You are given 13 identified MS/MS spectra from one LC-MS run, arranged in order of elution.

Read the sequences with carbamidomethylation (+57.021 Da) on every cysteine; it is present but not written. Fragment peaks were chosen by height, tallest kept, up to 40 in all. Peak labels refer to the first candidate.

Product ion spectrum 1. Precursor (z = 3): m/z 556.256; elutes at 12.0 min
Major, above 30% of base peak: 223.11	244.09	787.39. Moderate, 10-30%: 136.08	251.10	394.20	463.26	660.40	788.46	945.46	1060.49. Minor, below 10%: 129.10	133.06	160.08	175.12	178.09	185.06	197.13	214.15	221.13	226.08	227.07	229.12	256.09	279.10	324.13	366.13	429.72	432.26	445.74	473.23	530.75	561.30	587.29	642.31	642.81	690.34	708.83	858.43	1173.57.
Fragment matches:
175.12	y1
432.26	y3
561.30	y4
690.34	y5
787.39	y6
394.20	y6^2+
858.43	y7
429.72	y7^2+
945.46	y8
473.23	y8^2+
1060.49	y9
530.75	y9^2+
1173.57	y10
587.29	y10^2+
708.83	y12^2+
251.10	b2
366.13	b3
642.31	y11-H2O^2+
642.81	y11-NH3^2+
223.11	a2
229.12	internal ID
244.09	internal DQ
279.10	internal YD
136.08	Y immonium
What it could be:
#1 SYDQIDSAPEEKER, 99%
Explained intensity: 79%; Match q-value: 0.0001; Residues the ladder does not order: S1-Y2, K12-E13

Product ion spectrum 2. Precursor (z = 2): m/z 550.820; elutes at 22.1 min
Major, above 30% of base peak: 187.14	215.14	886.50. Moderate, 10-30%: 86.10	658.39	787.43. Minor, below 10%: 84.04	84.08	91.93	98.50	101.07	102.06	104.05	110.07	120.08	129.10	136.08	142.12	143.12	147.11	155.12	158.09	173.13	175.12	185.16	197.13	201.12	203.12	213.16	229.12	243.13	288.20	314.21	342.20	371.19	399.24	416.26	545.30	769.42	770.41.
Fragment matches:
175.12	y1
288.20	y2
416.26	y3
545.30	y4
658.39	y5
787.43	y6
886.50	y7
215.14	b2
314.21	b3
158.09	y1-NH3
399.24	y3-NH3
769.42	y6-H2O
197.13	b2-H2O
187.14	a2
185.16	internal LV-CO
201.12	internal VE-CO
213.16	internal LV
229.12	internal VE
243.13	internal EL
342.20	internal LVE
371.19	internal LEQ
84.04	E-H2O immonium
86.10	L/I immonium
101.07	Q immonium
102.06	E immonium
What it could be:
#1 TLVELEQLR, 99%
Explained intensity: 90%; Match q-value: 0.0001; Residues the ladder does not order: T1-L2

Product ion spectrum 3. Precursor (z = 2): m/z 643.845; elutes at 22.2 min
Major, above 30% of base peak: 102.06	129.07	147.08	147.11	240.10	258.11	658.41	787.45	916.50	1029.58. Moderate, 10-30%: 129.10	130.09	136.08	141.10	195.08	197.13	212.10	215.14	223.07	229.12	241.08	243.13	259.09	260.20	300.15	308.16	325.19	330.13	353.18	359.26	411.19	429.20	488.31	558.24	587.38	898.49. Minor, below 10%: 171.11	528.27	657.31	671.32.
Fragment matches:
147.11	y1
260.20	y2
359.26	y3
488.31	y4
587.38	y5
658.41	y6
787.45	y7
916.50	y8
1029.58	y9
258.11	b2
129.10	y1-H2O
130.09	y1-NH3
898.49	y8-H2O
240.10	b2-H2O
241.08	b2-NH3
353.18	b3-H2O
102.06	a1
171.11	internal AV
215.14	internal IE-CO
229.12	internal VE
243.13	internal IE
259.09	internal EE
300.15	internal EAV
330.13	internal EEA
429.20	internal EEAV
What it could be:
#1 EQIEEAVEVLK, 99%
Explained intensity: 73%; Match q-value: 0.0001; Residues the ladder does not order: E1-Q2

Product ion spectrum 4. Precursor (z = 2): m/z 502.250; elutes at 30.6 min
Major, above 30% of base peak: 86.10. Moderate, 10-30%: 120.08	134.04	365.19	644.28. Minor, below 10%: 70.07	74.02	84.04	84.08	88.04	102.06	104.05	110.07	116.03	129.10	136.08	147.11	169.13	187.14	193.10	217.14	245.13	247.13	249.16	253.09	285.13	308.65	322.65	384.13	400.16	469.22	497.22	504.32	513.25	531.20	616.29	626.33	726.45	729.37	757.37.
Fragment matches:
134.04	y1
247.13	y2
245.13	b2
497.22	b4
644.28	b5
322.65	b5^2+
757.37	b6
116.03	y1-H2O
626.33	y5-H2O
217.14	a2
469.22	a4
616.29	a5
729.37	a6
253.09	internal DH
285.13	internal HF
384.13	internal MDH
400.16	internal DHF
513.25	internal DHFI
531.20	internal MDHF
86.10	L/I immonium
88.04	D immonium
104.05	M immonium
110.07	H immonium
120.08	F immonium
What it could be:
#1 LMDHFILD, 95%
Explained intensity: 78%; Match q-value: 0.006; Residues the ladder does not order: L1-M2, D3-H4

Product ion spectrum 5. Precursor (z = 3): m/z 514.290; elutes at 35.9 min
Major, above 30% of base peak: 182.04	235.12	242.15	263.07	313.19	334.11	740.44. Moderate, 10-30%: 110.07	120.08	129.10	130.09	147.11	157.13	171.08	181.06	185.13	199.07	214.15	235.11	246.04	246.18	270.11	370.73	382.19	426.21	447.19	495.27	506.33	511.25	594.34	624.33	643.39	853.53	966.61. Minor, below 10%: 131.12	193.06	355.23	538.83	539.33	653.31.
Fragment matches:
147.11	y1
246.18	y2
506.33	y4
643.39	y5
740.44	y6
370.73	y6^2+
853.53	y7
966.61	y8
263.07	b2
334.11	b3
447.19	b4
129.10	y1-H2O
130.09	y1-NH3
539.33	y9-NH3^2+
199.07	b2-CH4SO
270.11	b3-CH4SO
511.25	b5-CH4SO
624.33	b6-CH4SO
313.19	internal ALQ
355.23	internal LQI
382.19	internal PHF
495.27	internal LPHF
594.34	internal PHFLV
110.07	H immonium
120.08	F immonium
What it could be:
#1 DM(+15.99)ALQILPHFLVK, 99%
Explained intensity: 61%; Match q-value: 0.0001; Residues the ladder does not order: D1-M2, F10-L11

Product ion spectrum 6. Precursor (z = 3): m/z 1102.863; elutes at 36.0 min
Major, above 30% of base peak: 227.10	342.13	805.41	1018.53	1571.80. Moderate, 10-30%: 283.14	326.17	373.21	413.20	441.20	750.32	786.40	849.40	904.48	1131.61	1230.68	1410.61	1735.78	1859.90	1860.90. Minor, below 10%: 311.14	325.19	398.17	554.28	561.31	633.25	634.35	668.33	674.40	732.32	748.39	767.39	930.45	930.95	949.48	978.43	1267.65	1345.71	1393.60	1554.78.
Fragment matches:
634.35	y6
748.39	y7
805.41	y8
904.48	y9
1018.53	y10
1131.61	y11
1230.68	y12
1345.71	y13
1571.80	y15
786.40	y15^2+
750.32	b6
849.40	b7
978.43	b8
1410.61	b13
1735.78	b16
1554.78	y15-NH3
633.25	b5-H2O
732.32	b6-H2O
1393.60	b13-NH3
227.10	internal PE
326.17	internal PEV
342.13	internal PED
373.21	internal GTTL
398.17	internal GNPE
441.20	internal VPED
554.28	internal PEDVI
668.33	internal PEDVIN
What it could be:
#1 EDDKYVVEGFGGNPEVPEDVINVGNSGTTLR, 90%
Explained intensity: 80%; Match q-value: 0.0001; Residues the ladder does not order: E1-V6, G9-N13, P14-V16, P17-E18, S26-R31

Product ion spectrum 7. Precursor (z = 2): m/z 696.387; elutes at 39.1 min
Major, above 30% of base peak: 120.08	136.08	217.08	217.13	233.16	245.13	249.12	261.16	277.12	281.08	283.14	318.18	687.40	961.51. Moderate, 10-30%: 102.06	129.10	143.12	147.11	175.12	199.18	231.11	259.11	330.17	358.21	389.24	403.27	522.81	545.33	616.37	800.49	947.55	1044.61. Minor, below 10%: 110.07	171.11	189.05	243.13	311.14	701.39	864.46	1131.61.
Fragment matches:
147.11	y1
389.24	y3
545.33	y5
616.37	y6
687.40	y7
800.49	y8
947.55	y9
1044.61	y10
522.81	y10^2+
277.12	b2
129.10	y1-H2O
259.11	b2-H2O
102.06	a1
249.12	a2
358.21	internal PFI
120.08	F immonium
What it could be:
#1 EFAPFIAAGVLEK, 90%
Explained intensity: 38%; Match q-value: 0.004; Residues the ladder does not order: E1-F2, G9-V10, L11-E12
Likely co-fragmented peptide: FLGIPYAEVLNR (2+), giving y1 175.12, b2 261.16, b3 318.18, y6 701.39, y7 864.46, y8 961.51, y10 1131.61

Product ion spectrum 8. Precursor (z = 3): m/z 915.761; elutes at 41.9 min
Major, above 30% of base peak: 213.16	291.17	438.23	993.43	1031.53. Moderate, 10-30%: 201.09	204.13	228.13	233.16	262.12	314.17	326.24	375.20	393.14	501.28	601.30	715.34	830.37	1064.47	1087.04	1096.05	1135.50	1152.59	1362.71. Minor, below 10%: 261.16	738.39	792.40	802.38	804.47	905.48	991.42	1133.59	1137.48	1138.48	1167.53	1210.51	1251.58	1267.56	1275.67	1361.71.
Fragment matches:
204.13	y2
291.17	y3
438.23	y4
601.30	y5
715.34	y6
830.37	y7
993.43	y8
1064.47	y9
1135.50	y10
1210.51	y21^2+
213.16	b2
326.24	b3
228.13	internal NL
233.16	internal LF-CO
261.16	internal LF
262.12	internal FN
375.20	internal LFN
393.14	internal YDN
What it could be:
#1 VILFNLSGHGYFDM(+15.99)AAYDNYFSGK, 90%
Explained intensity: 65%; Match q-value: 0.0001; Residues the ladder does not order: V1-I2, F4-M14, G23-K24

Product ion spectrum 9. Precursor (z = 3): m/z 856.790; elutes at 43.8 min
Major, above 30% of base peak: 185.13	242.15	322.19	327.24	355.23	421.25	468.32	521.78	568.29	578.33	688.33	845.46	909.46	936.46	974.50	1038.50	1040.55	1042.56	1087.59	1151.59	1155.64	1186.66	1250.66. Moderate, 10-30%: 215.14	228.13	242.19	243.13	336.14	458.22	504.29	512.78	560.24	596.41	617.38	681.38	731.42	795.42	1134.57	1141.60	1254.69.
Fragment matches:
322.19	y2
421.25	y3
568.29	y4
681.38	y5
795.42	y6
909.46	y7
1038.50	y8
1151.59	y9
1250.66	y10
185.13	b2
242.15	b3
355.23	b4
468.32	b5
596.41	b6
1042.56	b10
521.78	b10^2+
1155.64	b11
578.33	b11^2+
504.29	y4-CH4SO
617.38	y5-CH4SO
731.42	y6-CH4SO
845.46	y7-CH4SO
974.50	y8-CH4SO
1087.59	y9-CH4SO
1134.57	y9-NH3
1186.66	y10-CH4SO
512.78	b10-H2O^2+
327.24	a4
215.14	internal IE-CO
228.13	internal NL
242.19	internal LK
243.13	internal IE
560.24	internal PDSM(+15.99)L
What it could be:
#1 IAGLLKPDSM(+15.99)LYVIENNLM(+15.99)VFR, 99%
Explained intensity: 88%; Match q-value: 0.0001; Residues the ladder does not order: I1-A2, P7-M10, F21-R22

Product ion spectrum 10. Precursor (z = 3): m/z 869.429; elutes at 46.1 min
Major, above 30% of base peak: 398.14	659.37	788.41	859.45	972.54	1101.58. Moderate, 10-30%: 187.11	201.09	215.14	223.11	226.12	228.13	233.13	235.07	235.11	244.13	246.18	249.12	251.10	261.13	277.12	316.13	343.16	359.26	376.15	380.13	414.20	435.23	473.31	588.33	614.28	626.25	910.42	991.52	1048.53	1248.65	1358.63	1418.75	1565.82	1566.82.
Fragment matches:
246.18	y2
359.26	y3
473.31	y4
588.33	y5
659.37	y6
788.41	y7
859.45	y8
972.54	y9
1101.58	y10
1248.65	y11
1418.75	y13
1565.82	y14
1048.53	y19^2+
251.10	b2
398.14	b3
626.25	b5
1358.63	b12
380.13	b3-H2O
614.28	b11-H2O^2+
223.11	a2
201.09	internal AE
228.13	internal NL
233.13	internal M(+15.99)L-CO
235.07	internal SM(+15.99)
244.13	internal DK
249.12	internal FE-CO
261.13	internal M(+15.99)L
277.12	internal FE
343.16	internal DNL
376.15	internal M(+15.99)LD
414.20	internal ADNL
1566.82	y14 isotope
What it could be:
#1 YSM(+15.99)LDTADKFGLFELAEADNLVK, 99%
Explained intensity: 88%; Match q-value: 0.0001; Residues the ladder does not order: Y1-S2, T6-K9, G11-L12, V22-K23

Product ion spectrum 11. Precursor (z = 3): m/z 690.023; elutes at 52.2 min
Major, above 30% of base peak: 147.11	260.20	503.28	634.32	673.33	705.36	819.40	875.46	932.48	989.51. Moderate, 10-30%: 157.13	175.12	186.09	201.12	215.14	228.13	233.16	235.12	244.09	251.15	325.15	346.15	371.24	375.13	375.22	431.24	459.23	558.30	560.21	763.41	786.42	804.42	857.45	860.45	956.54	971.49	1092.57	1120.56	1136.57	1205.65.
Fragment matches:
147.11	y1
260.20	y2
375.22	y3
503.28	y5
634.32	y6
705.36	y7
819.40	y8
932.48	y9
804.42	b7
875.46	b8
989.51	b9
1136.57	b10
346.15	b3-H2O
459.23	b4-H2O
558.30	b5-H2O
673.33	b6-H2O
786.42	b7-H2O
857.45	b8-H2O
971.49	b9-H2O
186.09	internal AN
228.13	internal LN
235.12	internal PH
244.09	internal GAD
251.15	internal HI
375.13	internal MGAD
What it could be:
#1 EPHIVDLANFLNAMGADIK, 99%
Explained intensity: 75%; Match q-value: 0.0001; Residues the ladder does not order: E1-L7, G15-A16

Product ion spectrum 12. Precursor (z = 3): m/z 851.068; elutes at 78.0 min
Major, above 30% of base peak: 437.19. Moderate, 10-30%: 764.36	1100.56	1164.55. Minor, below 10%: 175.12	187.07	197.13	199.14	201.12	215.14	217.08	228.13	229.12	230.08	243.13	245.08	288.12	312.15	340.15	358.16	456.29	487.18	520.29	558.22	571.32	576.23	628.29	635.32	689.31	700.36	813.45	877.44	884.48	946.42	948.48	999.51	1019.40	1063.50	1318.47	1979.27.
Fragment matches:
175.12	y1
520.29	y4
635.32	y5
764.36	y6
877.44	y7
948.48	y8
1063.50	y9
1164.55	y10
245.08	b2
358.16	b3
576.23	b5
689.31	b6
946.42	b9
456.29	y4-CH4SO
571.32	y5-CH4SO
700.36	y6-CH4SO
813.45	y7-CH4SO
884.48	y8-CH4SO
999.51	y9-CH4SO
1100.56	y10-CH4SO
340.15	b3-H2O
487.18	b4-H2O
558.22	b5-H2O
217.08	a2
288.12	internal TDA
What it could be:
#1 EDIM(+15.99)ALADAIDNVTDAIEDVVM(+15.99)R, 99%
Explained intensity: 47%; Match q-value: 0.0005; Residues the ladder does not order: E1-D2, M4-A5, A7-A9, I10-V13, V20-M22

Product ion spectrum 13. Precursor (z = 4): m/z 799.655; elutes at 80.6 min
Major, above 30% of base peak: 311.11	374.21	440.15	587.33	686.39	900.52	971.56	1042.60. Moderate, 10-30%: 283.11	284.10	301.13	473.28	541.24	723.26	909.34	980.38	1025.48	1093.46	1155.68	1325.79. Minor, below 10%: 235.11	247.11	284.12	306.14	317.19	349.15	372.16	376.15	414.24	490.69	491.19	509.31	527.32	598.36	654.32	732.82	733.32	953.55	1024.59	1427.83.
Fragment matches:
317.19	y3
374.21	y4
473.28	y5
587.33	y6
686.39	y7
900.52	y9
971.56	y10
1042.60	y11
1155.68	y12
1325.79	y14
311.11	b2
440.15	b3
723.26	b6
909.34	b7
980.38	b8
1093.46	b9
953.55	y10-H2O
1024.59	y11-H2O
247.11	b2-CH4SO
376.15	b3-CH4SO
283.11	a2
235.11	internal AY
284.12	internal PAD
301.13	internal WN
306.14	internal AYA
349.15	internal NAY
372.16	internal WNA
541.24	internal PADWA
654.32	internal PADWAL
What it could be:
#1 M(+15.99)YEPADWALWNAYAATGLLAATIVNVGAAR, 99%
Explained intensity: 87%; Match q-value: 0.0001; Residues the ladder does not order: M1-Y2, P4-D6, W10-T16, G17-L18, T22-I23, A28-R30

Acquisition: Recorded for this sample: organism: SEM1b microbial consortium (Ruminiclostridium thermocellum, Coprothermobacter proteolyticus, Methanothermobacter thermautotrophicus and others); material: cells from culture; medium: spruce cellulose medium; time: 18 h. Digestion was done with trypsin. Tandem mass spectra were obtained on Q Exactive by means of HCD fragmentation.